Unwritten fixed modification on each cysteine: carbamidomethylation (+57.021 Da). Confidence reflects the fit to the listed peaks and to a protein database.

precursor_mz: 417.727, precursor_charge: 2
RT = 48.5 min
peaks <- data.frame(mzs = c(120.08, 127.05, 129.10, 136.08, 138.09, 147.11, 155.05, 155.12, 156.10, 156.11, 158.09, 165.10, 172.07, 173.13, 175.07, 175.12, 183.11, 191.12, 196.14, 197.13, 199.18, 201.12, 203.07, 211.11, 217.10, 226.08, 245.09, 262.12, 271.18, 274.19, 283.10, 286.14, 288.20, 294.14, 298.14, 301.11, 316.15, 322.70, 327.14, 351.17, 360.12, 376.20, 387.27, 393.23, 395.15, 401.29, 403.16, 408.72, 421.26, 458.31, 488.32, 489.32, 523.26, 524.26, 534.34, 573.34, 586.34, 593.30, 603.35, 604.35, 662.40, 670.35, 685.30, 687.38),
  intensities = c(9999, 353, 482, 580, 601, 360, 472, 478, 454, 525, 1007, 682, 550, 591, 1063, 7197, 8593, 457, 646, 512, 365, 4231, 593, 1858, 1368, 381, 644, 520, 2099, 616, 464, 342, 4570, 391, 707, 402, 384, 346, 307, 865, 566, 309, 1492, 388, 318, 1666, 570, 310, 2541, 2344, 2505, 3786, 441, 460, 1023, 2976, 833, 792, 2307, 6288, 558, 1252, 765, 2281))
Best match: FNDAVIR
P(correct): 99%
Calculated monoisotopic mass: 833.4396 Da
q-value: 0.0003
Precursor neutral mass: 833.439 Da
Identified fragments: 120.08 is imm(F), 158.09 is y1-NH3, 175.12 is y1, 245.09 is b2-NH3, 262.12 is b2, 271.18 is y2-NH3, 286.14 is int DAV, 288.20 is y2, 301.11 is int NDA, 360.12 is b3-NH3, 387.27 is y3, 408.72 is precursor-H2O++, 458.31 is y4, 573.34 is y5, 670.35 is y6-NH3, 687.38 is y6

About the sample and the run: The protein sample was treated with trypsin for digestion. Tandem mass spectra were obtained on Q Exactive by means of HCD fragmentation.